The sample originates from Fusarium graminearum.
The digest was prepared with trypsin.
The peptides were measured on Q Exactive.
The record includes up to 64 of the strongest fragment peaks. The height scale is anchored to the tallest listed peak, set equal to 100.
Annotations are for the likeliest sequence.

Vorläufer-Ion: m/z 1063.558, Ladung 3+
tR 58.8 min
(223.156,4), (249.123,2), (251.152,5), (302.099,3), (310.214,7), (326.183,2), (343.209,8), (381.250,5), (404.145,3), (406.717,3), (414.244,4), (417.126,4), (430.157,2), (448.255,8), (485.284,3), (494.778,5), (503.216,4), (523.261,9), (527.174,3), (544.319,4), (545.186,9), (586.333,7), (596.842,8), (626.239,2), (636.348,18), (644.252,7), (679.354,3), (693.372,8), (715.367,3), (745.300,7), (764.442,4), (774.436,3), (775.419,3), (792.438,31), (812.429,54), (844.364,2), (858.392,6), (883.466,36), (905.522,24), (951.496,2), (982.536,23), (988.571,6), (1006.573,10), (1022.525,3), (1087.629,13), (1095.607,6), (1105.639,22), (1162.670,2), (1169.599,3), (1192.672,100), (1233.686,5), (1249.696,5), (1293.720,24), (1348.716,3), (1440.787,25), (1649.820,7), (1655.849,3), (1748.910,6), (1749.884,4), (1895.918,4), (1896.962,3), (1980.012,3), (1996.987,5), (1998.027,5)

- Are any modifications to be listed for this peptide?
  Negative.

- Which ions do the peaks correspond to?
  y3 (343.21) | y4 (414.24) | y5 (485.28) | y6 (586.33) | y7 (715.37) | y8 (812.43) | y8++ (406.72) | y9 (883.47) | y10 (982.54) | y11 (1095.61) | y12 (1192.67) | y12++ (596.84) | y13 (1293.72) | y14 (1440.79) | b2 (251.15) | b5 (523.26) | b6 (636.35) | b7 (693.37) | b8 (792.44) | b9 (905.52) | b10 (1006.57) | b11 (1105.64) | b12 (1162.67) | b13 (1233.69) | b14 (1348.72) | b17 (1649.82) | b18 (1748.91) | b20 (1996.99) | y3-NH3 (326.18) | b8-H2O (774.44) | b8-NH3 (775.42) | b10-H2O (988.57) | b10-H2O++ (494.78) | b11-H2O (1087.63) | b11-H2O++ (544.32) | a2 (223.16) | a8 (764.44) | internal-FT (249.12) | internal-DGE (302.10) | internal-PIV (310.21) | internal-PIVA (381.25) | internal-DGED (417.13)

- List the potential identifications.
  - HISNAIGVITVGADGEDVFTPIVAPETAAPAR (confidence 99%)

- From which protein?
  Ribosome-associated complex subunit SSZ1 (FUG_LOCUS55239, A0A2H3FXT0, Gibberella zeae), residues 420 to 451.

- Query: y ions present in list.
  y3, y4, y5, y6, y7, y8, y9, y10, y11, y12, y13 and y14.

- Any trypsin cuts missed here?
  No site was missed.

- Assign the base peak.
  The ion y12 accounts for m/z 1192.672: the last 12 residues (PIVAPETAAPAR), charge 1+.